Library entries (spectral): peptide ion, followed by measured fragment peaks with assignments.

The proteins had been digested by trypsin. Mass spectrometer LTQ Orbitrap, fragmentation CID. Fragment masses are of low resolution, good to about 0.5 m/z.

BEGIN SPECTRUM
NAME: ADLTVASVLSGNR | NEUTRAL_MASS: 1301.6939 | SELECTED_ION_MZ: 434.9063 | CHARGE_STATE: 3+
M/Z, Relative, assignment
196.31, 7, 
209.19, 8, 
214.14, 19, 
272.08, 8, a3 or y2-NH3
284.22, 6, 
300.29, 6, b3
305.15, 7, 
320.78, 9, b7-H2O^2
322.25, 9, 
322.95, 19, 
346.40, 24, 
347.15, 7, 
355.66, 8, 
360.68, 11, 
362.27, 9, 
366.82, 7, y7^2
369.99, 8, 
372.65, 11, 
374.37, 7, 
377.26, 7, 
388.78, 22, 
389.86, 19, 
393.39, 7, 
397.90, 6, 
398.82, 26, 
400.17, 12, 
415.50, 18, 
416.20, 100, y4-NH3
417.06, 69, 
417.77, 31, 
422.93, 10, 
425.28, 31, 
426.19, 12, 
470.07, 9, 
479.04, 16, 
546.25, 16, y5
558.70, 13, y11^2
640.09, 7, 
739.14, 8, 
757.06, 12, 
END SPECTRUM
Chance of being right: 0.98